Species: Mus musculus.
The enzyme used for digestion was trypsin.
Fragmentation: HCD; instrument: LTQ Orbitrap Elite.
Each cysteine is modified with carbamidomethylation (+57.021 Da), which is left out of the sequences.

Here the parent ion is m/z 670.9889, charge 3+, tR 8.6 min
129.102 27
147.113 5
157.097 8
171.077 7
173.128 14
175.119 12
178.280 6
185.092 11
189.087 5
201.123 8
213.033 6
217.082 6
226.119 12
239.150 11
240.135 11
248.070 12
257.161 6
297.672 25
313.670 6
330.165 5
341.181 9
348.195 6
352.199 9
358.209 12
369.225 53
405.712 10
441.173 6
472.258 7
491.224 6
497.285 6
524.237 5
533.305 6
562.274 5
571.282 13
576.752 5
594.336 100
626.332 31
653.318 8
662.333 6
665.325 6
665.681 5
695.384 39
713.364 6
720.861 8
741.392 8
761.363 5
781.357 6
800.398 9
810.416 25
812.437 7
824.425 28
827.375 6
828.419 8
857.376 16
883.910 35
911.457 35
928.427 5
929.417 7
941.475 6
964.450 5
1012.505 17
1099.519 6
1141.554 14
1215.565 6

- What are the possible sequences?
  QKTPGNGDGGSTSETPQPPR, near certain

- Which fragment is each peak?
  y1 = 175.12; y3 = 369.23; y4 = 497.29; y5 = 594.34; y5++ = 297.67; y6 = 695.38; y6++ = 348.20; y7 = 824.43; y8 = 911.46; y9 = 1012.51; y17++ = 827.38; b2 = 257.16; b3 = 358.21; b6 = 626.33; b6++ = 313.67; y3-NH3 = 352.20; b2-H2O = 239.15; b2-NH3 = 240.14; b3-NH3 = 341.18; b11-H2O++ = 491.22; internal ST-H2O = 171.08; internal ST = 189.09; internal SE = 217.08; internal PQ = 226.12; internal PGNGD = 441.17
Probable co-eluting peptide: SCSQAGHAGSSSSPSPGPPMK/3 at m/z 671.96, with y1 = 147.11; b2 = 248.07; y4 = 472.26; y7 = 713.36; y8 = 810.42; y13 = 1215.57